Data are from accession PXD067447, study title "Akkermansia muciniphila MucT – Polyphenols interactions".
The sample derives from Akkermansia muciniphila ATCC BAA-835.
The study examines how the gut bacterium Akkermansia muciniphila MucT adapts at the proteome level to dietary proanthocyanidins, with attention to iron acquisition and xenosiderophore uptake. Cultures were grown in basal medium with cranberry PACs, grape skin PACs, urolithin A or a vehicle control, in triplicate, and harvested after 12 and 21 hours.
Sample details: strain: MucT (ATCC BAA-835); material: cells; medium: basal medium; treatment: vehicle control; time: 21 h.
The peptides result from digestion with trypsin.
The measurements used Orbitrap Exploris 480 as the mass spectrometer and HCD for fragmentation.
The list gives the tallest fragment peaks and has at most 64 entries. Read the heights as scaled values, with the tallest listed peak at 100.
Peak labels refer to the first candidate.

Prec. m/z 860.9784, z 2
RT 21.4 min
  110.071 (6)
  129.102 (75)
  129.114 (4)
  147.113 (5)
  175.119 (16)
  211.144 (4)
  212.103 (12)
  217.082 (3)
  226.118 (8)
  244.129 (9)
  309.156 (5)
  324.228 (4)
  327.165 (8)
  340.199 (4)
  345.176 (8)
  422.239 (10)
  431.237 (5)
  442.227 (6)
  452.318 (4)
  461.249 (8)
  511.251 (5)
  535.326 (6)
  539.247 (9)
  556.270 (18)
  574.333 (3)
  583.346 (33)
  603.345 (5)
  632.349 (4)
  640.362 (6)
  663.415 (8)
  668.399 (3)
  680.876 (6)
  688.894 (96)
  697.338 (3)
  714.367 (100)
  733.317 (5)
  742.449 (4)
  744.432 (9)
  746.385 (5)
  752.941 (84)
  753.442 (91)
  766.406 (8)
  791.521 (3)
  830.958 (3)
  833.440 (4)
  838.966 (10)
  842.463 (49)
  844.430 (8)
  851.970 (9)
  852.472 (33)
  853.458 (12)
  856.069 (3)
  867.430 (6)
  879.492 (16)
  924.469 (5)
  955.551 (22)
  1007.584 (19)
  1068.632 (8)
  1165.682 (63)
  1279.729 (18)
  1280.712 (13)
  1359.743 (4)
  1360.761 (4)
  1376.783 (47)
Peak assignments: 175.119: y(1), 431.237: y(3), 714.367: y(5), 842.463: y(6), 955.551: y(7), 1068.632: y(8), 1165.682: y(9), 583.346: y(9) 2+, 1279.729: y(10), 640.362: y(10) 2+, 1376.783: y(11), 688.894: y(11) 2+, 752.941: y(12) 2+, 217.082: b(2), 345.176: b(3), 442.227: b(4), 556.270: b(5), 766.406: b(7), 879.492: b(8), 1007.584: b(9), 697.338: y(5)-NH3, 1359.743: y(11)-NH3, 744.432: y(12)-NH3 2+, 327.165: b(3)-H2O, 539.247: b(5)-NH3, 851.970: p-H2O 2+, 852.472: p-NH3 2+, 211.144: int PL, 212.103: int PN, 244.129: int DK, 309.156: int PNP, 324.228: int PLL, 340.199: int KPN, 422.239: int PNPL, 535.326: int PNPLL, 663.415: int PNPLLK, 129.114: immonium R, 753.442: y(12) 2+ M+1
Call: TDKPNPLLKPWQQR
Chance of being right: 99%
Modifications: none
Chemical formula: C78H125N23O21
Calculated monoisotopic mass: 1719.9420 Da
Bond coverage: 10 of 13
Source protein: Uncharacterized protein (Amuc_0364, B2UMZ7)
Protein's organism: Akkermansia muciniphila